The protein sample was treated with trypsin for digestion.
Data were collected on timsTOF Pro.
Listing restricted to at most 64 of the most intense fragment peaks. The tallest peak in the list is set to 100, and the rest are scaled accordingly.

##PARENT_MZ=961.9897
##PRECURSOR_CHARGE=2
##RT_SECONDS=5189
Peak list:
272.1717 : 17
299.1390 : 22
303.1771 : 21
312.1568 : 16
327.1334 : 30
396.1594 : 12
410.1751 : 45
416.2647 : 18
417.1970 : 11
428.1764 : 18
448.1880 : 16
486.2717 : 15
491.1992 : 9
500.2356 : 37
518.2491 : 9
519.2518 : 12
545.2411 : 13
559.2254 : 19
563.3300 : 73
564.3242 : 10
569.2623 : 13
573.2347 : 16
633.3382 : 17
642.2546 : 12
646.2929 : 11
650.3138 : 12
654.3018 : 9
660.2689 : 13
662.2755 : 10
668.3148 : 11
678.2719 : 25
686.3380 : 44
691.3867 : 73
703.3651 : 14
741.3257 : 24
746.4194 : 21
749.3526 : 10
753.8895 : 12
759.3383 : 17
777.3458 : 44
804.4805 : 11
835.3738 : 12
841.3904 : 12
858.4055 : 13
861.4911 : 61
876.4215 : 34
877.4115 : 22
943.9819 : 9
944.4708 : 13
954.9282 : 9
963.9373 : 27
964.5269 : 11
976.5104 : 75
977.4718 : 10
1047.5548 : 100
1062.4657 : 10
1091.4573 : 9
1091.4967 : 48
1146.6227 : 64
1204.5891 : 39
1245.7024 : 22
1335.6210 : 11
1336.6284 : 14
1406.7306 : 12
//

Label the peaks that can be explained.
y2 +QR: 303.1771
y3 +L: 416.2647
y4 +F: 563.3300
y5 +Q: 691.3867
y6 +I: 804.4805
y7 +G: 861.4911
y8 +D: 976.5104
y9 +A: 1047.5548
y10 +V: 1146.6227
y11 +V: 1245.7024
y12++ +C[Carbamidomethyl]: 703.3651
y13++ +T: 753.8895
b4: 417.1970
b5 +T: 518.2491
b6 +C[Carbamidomethyl]: 678.2719
b7 +V: 777.3458
b8 +V: 876.4215
b10 +AD: 1062.4657
b3-H2O: 312.1568
b5-H2O: 500.2356
b6-H2O: 660.2689
b7-H2O: 759.3383
b8-H2O: 858.4055
a7: 749.3526
internal STC[Carbamidomethyl]V: 448.1880

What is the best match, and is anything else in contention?
DTLSTC[Carbamidomethyl]VVADGIQFLQR
Chance of being right: 0.99
Other candidates: nothing close

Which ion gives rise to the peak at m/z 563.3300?
m/z 563.3300 corresponds to y4, i.e. the last 4 residues (FLQR), charge 1+.

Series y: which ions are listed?
y2, y3, y4, y5, y6, y7, y8, y9, y10, y11, y12 and y13.

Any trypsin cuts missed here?
Zero missed sites.